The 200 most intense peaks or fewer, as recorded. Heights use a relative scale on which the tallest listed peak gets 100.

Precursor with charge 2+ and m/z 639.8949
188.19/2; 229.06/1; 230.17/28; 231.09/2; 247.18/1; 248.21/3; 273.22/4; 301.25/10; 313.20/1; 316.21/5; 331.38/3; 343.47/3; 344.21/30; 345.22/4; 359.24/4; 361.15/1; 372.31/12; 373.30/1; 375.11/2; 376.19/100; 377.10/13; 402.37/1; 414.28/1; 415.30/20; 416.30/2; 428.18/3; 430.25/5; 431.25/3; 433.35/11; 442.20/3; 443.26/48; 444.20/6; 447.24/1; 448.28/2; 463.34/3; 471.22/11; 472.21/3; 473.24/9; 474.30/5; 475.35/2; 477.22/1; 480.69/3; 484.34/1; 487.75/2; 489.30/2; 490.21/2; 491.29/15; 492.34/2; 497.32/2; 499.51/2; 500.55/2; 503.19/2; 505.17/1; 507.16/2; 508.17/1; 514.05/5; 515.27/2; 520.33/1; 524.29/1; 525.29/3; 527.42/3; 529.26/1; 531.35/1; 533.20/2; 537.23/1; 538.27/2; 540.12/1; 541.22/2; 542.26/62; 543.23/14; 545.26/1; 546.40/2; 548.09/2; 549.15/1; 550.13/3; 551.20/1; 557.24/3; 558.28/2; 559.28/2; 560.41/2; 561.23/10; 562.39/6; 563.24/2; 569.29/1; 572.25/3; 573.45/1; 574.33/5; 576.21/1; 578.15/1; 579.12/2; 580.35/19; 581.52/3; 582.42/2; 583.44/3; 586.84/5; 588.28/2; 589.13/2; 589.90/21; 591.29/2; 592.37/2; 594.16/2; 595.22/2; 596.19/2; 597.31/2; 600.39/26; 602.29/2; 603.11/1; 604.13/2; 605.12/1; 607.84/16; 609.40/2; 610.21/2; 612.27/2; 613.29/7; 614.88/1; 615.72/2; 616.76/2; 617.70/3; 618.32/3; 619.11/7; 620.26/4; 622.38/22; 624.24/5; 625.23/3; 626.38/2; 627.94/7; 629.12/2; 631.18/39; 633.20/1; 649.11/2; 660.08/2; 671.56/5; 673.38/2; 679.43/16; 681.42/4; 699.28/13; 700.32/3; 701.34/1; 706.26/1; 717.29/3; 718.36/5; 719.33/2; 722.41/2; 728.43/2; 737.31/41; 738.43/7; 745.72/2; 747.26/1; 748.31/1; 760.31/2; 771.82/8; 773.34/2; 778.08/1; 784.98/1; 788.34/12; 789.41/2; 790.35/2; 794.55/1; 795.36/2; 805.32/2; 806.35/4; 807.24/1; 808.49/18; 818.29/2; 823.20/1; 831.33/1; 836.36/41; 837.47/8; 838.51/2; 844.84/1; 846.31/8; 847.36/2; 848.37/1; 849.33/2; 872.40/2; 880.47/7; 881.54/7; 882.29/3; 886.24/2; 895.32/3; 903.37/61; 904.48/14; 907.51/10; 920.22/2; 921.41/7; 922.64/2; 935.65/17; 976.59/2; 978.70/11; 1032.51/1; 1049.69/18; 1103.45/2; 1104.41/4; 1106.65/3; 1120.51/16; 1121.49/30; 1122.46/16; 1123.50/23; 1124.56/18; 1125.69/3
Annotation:
273.22: a1
301.25: b1
344.21: a2
359.24: y1-NH3
372.31: b2
373.30: b2 M+1
376.19: y1
377.10: y1 M+1
415.30: y2-H2O
433.35: y2
443.26: a3
471.22: b3
472.21: b3 M+1
580.35: y3
581.52: y3 M+1
600.39: b4
631.18: parent-H2O 2+
679.43: y4
681.42: b5-H2O
699.28: b5
700.32: b5 M+1
808.49: y5
903.37: b7
904.48: b7 M+1
907.51: y6
978.70: y7
Candidate sequences:
- (+229.16)-AAVEVFGK(+229.16) (probable)
Calculated monoisotopic mass: 1277.7749 Da | Error: +0.3 ppm | Intensity explained: 38% | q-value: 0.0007 | From protein: HAUS augmin-like complex subunit 7 (HAUS7, Q99871) | Organism: Homo sapiens

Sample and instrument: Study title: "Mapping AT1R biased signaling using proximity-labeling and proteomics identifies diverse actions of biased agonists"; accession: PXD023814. Sampled organism(s): Homo sapiens. Digested with trypsin. Frag. method: CID. Expect fragment mass errors of up to 0.5 m/z.